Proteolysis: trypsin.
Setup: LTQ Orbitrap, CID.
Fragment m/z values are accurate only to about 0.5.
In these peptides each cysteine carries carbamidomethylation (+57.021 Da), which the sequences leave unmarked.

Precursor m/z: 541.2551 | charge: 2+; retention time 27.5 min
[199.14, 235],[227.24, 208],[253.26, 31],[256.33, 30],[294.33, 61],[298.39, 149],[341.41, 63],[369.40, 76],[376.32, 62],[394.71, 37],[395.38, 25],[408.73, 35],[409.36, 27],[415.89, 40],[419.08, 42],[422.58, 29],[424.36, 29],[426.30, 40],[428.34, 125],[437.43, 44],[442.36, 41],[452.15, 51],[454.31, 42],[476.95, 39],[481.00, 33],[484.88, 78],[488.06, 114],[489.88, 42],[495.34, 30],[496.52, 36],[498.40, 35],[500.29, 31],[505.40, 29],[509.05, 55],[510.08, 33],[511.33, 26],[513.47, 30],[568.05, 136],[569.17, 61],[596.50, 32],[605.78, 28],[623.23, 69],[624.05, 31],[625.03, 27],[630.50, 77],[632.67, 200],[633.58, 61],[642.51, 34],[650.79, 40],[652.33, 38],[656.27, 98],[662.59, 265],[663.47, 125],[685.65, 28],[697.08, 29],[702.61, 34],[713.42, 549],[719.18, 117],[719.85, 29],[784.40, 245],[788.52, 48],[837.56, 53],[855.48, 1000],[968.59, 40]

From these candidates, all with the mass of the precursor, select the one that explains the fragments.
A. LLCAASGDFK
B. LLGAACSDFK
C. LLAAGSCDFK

Pick C, LLAAGSCDFK.

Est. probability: 99%
Interpreted peaks: 855.48 [y8+]; 713.42 [y6+]; 784.40 [y7+]; 199.14 [a2+]; 227.24 [b2+]; 298.39 [b3+]; 428.34 [y8++]; 656.27 [y5+]; 484.88 [y9++]; 369.40 [b4+]; 341.41 [a4+]; 294.33 [y2+]; 788.52 [b8+]; 426.30 [b5+]; 968.59 [y9+]; 495.34 [b6-H2O+]; 513.47 [b6+]; 409.36 [y3+]